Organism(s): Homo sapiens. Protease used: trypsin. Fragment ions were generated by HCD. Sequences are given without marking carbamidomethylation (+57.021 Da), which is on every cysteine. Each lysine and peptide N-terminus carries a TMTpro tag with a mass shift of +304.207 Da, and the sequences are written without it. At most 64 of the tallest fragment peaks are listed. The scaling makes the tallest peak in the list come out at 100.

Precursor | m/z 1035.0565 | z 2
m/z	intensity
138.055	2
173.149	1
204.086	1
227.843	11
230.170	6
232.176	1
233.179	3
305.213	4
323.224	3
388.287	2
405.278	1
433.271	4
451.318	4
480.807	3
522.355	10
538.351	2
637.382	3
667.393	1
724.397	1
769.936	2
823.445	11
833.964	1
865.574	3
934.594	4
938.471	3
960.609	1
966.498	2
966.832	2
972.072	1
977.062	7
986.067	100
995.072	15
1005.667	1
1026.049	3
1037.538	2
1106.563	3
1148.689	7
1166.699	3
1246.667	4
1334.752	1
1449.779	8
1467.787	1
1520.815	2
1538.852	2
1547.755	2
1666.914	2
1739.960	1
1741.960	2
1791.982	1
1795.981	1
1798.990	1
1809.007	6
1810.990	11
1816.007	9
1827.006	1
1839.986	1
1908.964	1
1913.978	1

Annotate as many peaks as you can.
305.213 whole tag, 405.278 a1, 433.271 b1, 451.318 y1, 522.355 y2, 637.382 y3, 769.936 y9-H3PO4++, 823.445 y5, 865.574 b2, 934.594 b3-H3PO4, 938.471 y6, 986.067 parent-H3PO4++, 1026.049 parent-H2O++, 1037.538 y7, 1106.563 y8-H3PO4, 1148.689 b5-H3PO4, 1246.667 b5, 1334.752 b7-H3PO4, 1449.779 b8-H3PO4, 1520.815 b9-H3PO4, 1538.852 y9-H3PO4, 1547.755 b8

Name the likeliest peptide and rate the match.
QKS(+79.97)VDGEDAK (0.99)

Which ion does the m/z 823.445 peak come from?
m/z 823.445 is y5: the last 5 residues (GEDAK), charge 1+.

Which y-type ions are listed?
y1, y2, y3, y5, y6 and y7.

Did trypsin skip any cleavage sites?
The missed-cleavage count is 1, with no cut after K2.

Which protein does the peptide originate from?
Synaptotagmin-6 (SYT6, Q5T7P8), residues 214 to 223.